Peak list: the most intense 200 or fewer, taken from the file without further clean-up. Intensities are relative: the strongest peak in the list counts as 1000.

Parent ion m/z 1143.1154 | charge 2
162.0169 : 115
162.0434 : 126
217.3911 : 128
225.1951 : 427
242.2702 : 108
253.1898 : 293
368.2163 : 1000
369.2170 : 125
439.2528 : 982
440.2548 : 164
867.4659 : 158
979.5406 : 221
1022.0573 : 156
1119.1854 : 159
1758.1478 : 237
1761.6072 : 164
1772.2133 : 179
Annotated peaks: a2 225.1951, b2 253.1898, b3 368.2163, b3+i 369.2170, b4 439.2528, b4+i 440.2548, y8 979.5406
Peptide call: [Delta:H(2)C(2)]-IIDAIANNNDIILSYQDLLK
Confidence: 0.40
Next best: none found
Measured neutral mass: 2284.216 Da

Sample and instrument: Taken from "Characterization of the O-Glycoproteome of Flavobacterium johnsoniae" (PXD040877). Sample organism: Flavobacterium johnsoniae UW101. Experimental condition: strain: UW101; material: soluble fraction; extract: SDS-PAGE gel bands, trypsin digest. The proteins underwent trypsin digestion. The spectra were recorded on Orbitrap Fusion Lumos.